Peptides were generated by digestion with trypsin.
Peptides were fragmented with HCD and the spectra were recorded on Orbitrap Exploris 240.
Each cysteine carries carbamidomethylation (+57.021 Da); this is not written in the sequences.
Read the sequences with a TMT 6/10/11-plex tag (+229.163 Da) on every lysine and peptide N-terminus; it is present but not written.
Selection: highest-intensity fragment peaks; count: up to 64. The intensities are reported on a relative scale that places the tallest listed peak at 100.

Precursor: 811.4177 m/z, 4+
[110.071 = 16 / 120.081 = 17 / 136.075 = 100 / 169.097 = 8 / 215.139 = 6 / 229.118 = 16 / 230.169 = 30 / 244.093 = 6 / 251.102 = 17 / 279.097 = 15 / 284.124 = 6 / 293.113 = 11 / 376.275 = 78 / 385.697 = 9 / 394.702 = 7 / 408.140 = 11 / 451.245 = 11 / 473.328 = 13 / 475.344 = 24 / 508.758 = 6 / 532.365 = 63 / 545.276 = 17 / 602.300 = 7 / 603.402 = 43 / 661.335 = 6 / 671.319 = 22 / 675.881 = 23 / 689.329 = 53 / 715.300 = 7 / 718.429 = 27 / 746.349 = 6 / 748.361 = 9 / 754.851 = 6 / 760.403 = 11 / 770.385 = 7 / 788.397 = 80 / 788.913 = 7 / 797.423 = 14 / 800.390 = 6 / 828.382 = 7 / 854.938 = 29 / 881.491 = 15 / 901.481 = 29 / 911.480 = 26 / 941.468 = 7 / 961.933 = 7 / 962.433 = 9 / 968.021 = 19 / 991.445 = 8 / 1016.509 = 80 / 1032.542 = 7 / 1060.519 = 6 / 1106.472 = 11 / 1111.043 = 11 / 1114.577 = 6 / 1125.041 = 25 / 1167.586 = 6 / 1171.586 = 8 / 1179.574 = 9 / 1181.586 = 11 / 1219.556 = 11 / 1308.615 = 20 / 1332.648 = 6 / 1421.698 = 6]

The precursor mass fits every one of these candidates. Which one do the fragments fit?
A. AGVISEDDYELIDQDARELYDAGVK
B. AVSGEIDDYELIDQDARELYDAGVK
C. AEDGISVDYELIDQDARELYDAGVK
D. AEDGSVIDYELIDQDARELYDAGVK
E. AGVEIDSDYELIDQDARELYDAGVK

D.

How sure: 99%
Fragment matches: 136.075 (Y immonium), 788.397 (b6), 1016.509 (b8), 376.275 (y1), 532.365 (y3), 689.329 (b5), 603.402 (y4), 230.169 (cleaved tag), 901.481 (b7), 854.938 (y13++), 718.429 (y5), 911.480 (y14++), 1125.041 (b18++), 475.344 (y2), 675.881 (y10++), 671.319 (b5-H2O), 1308.615 (b10), 968.021 (y15++), 545.276 (b3), 251.102 (int. DY-CO), 229.118 (int. ID), 881.491 (y6), 279.097 (int. DY), 797.423 (y12++), 760.403 (a6), 293.113 (int. YE), 1181.586 (b19++), 408.140 (int. DYE), 1179.574 (b9), 1171.586 (y18++), 602.300 (b4), 1032.542 (y16++), 770.385 (b6-H2O), 788.913 (y12-NH3++), 661.335 (a5), 244.093 (int. DQ), 1060.519 (b17++), 1421.698 (b11)